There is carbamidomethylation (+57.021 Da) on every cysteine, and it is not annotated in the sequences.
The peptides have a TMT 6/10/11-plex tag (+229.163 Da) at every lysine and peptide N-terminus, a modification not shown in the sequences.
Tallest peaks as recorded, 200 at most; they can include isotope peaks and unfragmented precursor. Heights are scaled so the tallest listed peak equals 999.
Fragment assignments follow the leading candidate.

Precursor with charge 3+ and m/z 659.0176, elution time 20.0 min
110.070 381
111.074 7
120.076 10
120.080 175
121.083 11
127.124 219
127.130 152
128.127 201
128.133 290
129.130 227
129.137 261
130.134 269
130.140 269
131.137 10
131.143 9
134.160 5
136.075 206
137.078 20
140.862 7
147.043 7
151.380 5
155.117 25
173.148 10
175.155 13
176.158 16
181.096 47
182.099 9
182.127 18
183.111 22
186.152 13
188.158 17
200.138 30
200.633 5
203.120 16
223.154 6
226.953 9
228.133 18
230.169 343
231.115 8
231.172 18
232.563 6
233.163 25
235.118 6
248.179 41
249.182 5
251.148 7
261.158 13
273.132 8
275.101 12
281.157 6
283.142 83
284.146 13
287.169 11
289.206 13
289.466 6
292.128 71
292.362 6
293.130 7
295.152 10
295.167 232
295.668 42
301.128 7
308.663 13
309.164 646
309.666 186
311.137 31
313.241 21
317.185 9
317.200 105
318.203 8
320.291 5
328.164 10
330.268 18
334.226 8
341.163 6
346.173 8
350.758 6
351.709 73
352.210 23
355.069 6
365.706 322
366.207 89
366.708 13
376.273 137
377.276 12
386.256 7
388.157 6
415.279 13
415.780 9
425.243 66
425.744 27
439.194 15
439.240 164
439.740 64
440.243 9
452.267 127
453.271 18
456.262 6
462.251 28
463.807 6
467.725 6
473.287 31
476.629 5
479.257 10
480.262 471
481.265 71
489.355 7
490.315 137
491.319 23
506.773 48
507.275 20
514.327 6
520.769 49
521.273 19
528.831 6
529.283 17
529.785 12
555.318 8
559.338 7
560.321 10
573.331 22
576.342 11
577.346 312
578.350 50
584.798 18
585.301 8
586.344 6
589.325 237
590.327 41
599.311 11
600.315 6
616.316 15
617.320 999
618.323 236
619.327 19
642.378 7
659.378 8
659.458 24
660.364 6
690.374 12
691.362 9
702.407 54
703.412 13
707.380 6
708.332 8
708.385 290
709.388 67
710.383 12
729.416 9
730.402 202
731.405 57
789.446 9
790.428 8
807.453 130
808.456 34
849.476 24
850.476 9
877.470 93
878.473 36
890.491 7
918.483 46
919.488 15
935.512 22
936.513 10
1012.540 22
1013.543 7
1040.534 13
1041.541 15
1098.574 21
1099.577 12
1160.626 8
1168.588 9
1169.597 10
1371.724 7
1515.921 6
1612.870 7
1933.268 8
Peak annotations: 376.27 (y(1) +K) | 490.32 (y(2) +N) | 577.35 (y(3) +S) | 708.39 (y(4) +M) | 807.45 (y(5) +V) | 935.51 (y(6) +Q) | 1098.57 (y(7) +Y) | 317.20 (b(1) +S) | 480.26 (b(2) +Y) | 617.32 (b(3) +H) | 309.16 (b(3)++) | 730.40 (b(4) +I) | 365.71 (b(4)++) | 877.47 (b(5) +F) | 439.24 (b(5)++) | 1040.53 (b(6) +Y) | 520.77 (b(6)++) | 1168.59 (b(7) +Q) | 584.80 (b(7)++) | 473.29 (y(2)-NH3) | 559.34 (y(3)-H2O) | 560.32 (y(3)-NH3) | 690.37 (y(4)-H2O) | 691.36 (y(4)-NH3) | 789.45 (y(5)-H2O) | 790.43 (y(5)-NH3) | 918.48 (y(6)-NH3) | 462.25 (b(2)-H2O) | 599.31 (b(3)-H2O) | 289.21 (a(1)) | 452.27 (a(2)) | 589.33 (a(3)) | 702.41 (a(4)) | 849.48 (a(5)) | 1012.54 (a(6)) | 200.14 (QV-CO internal) | 203.12 (VM-CO internal) | 223.15 (HI-CO internal) | 228.13 (QV internal) | 231.12 (VM internal) | 233.16 (IF-CO internal) | 251.15 (HI internal) | 261.16 (IF internal) | 273.13 (YH-CO internal) | 283.14 (FY-CO internal) | 292.13 (YQ internal) | 301.13 (YH internal) | 311.14 (FY internal) | 439.19 (FYQ internal) | 110.07 (imm H) | 120.08 (imm F) | 136.08 (imm Y) | 230.17 (cleaved tag) | 127.12 (reporter ion) | 127.13 (reporter ion) | 128.13 (reporter ion) | 128.13 (reporter ion) | 129.13 (reporter ion) | 129.14 (reporter ion) | 130.13 (reporter ion) | 130.14 (reporter ion) | 131.14 (reporter ion) | 131.14 (reporter ion) | 111.07 (imm H 13C) | 121.08 (imm F 13C) | 137.08 (imm Y 13C) | 231.17 (cleaved tag 13C) | 284.15 (FY-CO internal 13C) | 293.13 (YQ internal 13C) | 309.67 (b(3)++ 13C) | 318.20 (b(1) 13C) | 366.21 (b(4)++ 13C) | 366.71 (b(4)++ 13C2) | 377.28 (y(1) 13C) | 439.74 (b(5)++ 13C) | 440.24 (b(5)++ 13C2) | 453.27 (a(2) 13C) | 481.27 (b(2) 13C) | 491.32 (y(2) 13C) | 521.27 (b(6)++ 13C) | 578.35 (y(3) 13C) | 585.30 (b(7)++ 13C) | 590.33 (a(3) 13C) | 600.32 (b(3)-H2O 13C) | 618.32 (b(3) 13C) | 619.33 (b(3) 13C2) | 703.41 (a(4) 13C) | 709.39 (y(4) 13C) | 731.41 (b(4) 13C) | 808.46 (y(5) 13C) | 850.48 (a(5) 13C) | 878.47 (b(5) 13C) | 919.49 (y(6)-NH3 13C) | 936.51 (y(6) 13C) | 1013.54 (a(6) 13C) | 1041.54 (b(6) 13C) | 1099.58 (y(7) 13C) | 1169.60 (b(7) 13C)
Top hit: SYHIFYQVMSNK (almost certain)
Mods: only the fixed ones | Calculated mass: 1974.0439 Da | Bonds covered: 11 of 11 | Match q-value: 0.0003

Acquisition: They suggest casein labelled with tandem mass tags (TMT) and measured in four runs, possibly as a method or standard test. For digestion, trypsin was used. Fragmentation method: HCD.